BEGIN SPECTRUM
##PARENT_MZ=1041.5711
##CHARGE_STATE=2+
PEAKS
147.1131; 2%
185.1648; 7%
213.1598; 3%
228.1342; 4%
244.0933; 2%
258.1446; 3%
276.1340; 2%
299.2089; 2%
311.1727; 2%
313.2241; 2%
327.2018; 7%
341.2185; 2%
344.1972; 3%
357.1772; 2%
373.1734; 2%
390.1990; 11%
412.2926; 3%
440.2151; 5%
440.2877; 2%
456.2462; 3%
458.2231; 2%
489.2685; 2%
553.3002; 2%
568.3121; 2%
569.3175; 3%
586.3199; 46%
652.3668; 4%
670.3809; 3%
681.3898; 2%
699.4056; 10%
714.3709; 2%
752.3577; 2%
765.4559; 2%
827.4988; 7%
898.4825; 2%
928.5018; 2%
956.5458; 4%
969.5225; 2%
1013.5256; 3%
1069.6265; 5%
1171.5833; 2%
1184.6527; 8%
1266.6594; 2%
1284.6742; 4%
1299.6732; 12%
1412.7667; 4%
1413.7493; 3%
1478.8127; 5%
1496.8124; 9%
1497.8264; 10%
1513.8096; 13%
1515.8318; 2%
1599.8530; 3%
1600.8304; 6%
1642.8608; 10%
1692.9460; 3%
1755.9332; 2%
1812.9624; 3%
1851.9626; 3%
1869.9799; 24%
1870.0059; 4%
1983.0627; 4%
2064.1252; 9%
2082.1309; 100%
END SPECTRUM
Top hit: VIGGLETLDDLEKLPVNEK (0.99)
Source protein: Peptidyl-prolyl cis-trans isomerase (NEMVEDRAFT_v1g232984, A7SBP4)
Position in protein: 121-139
Taxon: Nematostella vectensis
Neutral mass: 2081.128 Da
Order not shown by the fragments: N17-E18
Peak identities: 147.11 y(1) | 185.16 a(2) | 213.16 b(2) | 228.13 int(IGG) | 244.09 int(NE) | 258.14 y(2)-18 | 299.21 a(4) | 311.17 int(PVN) | 327.20 b(4) | 341.22 int(IGGL) | 357.18 int(GGLE) | 373.17 y(3)-17 | 390.20 y(3) | 412.29 a(5) | 440.22 int(PVNE) | 440.29 b(5) | 489.27 y(4) | 568.31 y(5)-18 | 586.32 y(5) | 652.37 b(7)-18 | 670.38 b(7) | 681.39 y(6)-18 | 699.41 y(6) | 765.46 b(8)-18 | 827.50 y(7) | 898.48 b(9) | 956.55 y(8) | 1013.53 b(10) | 1069.63 y(9) | 1184.65 y(10) | 1299.67 y(11) | 1412.77 y(12) | 1478.81 b(14)-18 | 1496.81 b(14) | 1497.83 b(14) iso1 | 1513.81 y(13) | 1642.86 y(14) | 1692.95 b(16) | 1755.93 y(15) | 1812.96 y(16) | 1851.96 y(17)-18 | 1869.98 y(17) | 1983.06 y(18) | 2082.13 p

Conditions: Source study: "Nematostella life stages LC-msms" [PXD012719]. The sample originates from Nematostella vectensis. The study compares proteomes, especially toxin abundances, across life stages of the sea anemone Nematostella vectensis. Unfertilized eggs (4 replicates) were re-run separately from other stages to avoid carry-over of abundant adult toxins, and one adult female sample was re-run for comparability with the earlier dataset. Protein digestion was performed with trypsin. Measurements were performed with Q Exactive as the instrument. The peak lists were processed by MaxQuant, which moves fragments of known charge to their 1+ m/z.